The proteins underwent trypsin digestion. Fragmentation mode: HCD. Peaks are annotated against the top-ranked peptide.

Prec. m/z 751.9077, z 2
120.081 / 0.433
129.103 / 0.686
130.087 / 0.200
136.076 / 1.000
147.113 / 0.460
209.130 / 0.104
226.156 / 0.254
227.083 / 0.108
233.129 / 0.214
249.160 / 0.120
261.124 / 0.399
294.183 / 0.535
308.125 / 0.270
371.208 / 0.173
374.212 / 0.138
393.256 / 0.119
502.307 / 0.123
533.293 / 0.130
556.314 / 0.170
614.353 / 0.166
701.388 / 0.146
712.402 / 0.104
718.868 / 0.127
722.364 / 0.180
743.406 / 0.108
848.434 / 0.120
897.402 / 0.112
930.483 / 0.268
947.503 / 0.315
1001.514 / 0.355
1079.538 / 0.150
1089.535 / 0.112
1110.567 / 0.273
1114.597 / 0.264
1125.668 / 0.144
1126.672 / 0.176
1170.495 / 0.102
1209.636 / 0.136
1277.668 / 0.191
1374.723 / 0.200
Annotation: 147.11 = y1 +K | 294.18 = y2 +F | 393.26 = y3 +V | 556.31 = y4 +Y | 712.40 = y6 +GV | 930.48 = y8 +SM | 1001.51 = y9 +A | 1114.60 = y10 +I | 1277.67 = y11 +Y | 1374.72 = y12 +P | 226.16 = b2 +KP | 502.31 = b4 +YI | 848.43 = b8 | 947.50 = b9 +V | 1110.57 = b10 +Y | 1209.64 = b11 +V | 129.10 = y1-H2O | 130.09 = y1-NH3 | 209.13 = b2-NH3 | 371.21 = b3-H2O | 743.41 = parent-NH3++ | 233.13 = int. PY-CO | 261.12 = int. PY | 120.08 = immonium F | 136.08 = immonium Y
Candidate: KPYIASMGVYVFK (0.99)
Molecular formula: C73H111N15O17S; Precursor error: +0.4 ppm; Bonds covered: 11 of 12; Measured neutral mass: 1501.801 Da; Residues whose order the peaks leave open: S6-M7